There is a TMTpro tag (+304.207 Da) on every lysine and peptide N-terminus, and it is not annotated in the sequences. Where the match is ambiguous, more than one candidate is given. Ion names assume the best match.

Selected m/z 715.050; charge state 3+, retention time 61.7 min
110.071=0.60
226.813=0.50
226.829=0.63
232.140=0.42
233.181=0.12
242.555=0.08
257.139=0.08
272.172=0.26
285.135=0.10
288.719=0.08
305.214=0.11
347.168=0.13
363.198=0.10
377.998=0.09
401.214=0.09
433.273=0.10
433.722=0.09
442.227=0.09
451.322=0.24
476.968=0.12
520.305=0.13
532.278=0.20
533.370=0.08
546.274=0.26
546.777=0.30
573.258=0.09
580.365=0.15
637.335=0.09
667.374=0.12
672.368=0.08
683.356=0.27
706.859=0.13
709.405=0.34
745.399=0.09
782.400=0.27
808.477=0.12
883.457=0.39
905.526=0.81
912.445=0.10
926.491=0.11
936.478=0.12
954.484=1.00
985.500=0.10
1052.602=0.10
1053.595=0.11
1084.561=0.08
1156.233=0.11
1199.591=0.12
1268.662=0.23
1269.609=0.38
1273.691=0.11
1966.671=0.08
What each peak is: 451.32 (y1) | 580.37 (y2) | 709.41 (y3) | 808.48 (y4) | 905.53 (y5) | 1052.60 (y6) | 433.27 (b1) | 520.31 (b2) | 667.37 (b3) | 782.40 (b4) | 954.48 (b6) | 546.27 (b7^2) | 672.37 (y9-H2O^2) | 936.48 (b6-H2O) | 926.49 (a6) | 257.14 (int. HF-CO) | 285.14 (int. HF) | 110.07 (imm H) | 305.21 (whole tag) | 546.78 (b7^2 isotope)
Best candidate: QSFDTAHFPVEEK [firm, 99%]
Molecular formula: C85[13C]14H149N19[15N]4O29 | Cleavages seen: 11 of 12 | Measured neutral mass: 2142.128 Da | Order taken from the database: T5-A6

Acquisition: Enzyme used for proteolysis: trypsin. Source instrument: Orbitrap Fusion Lumos.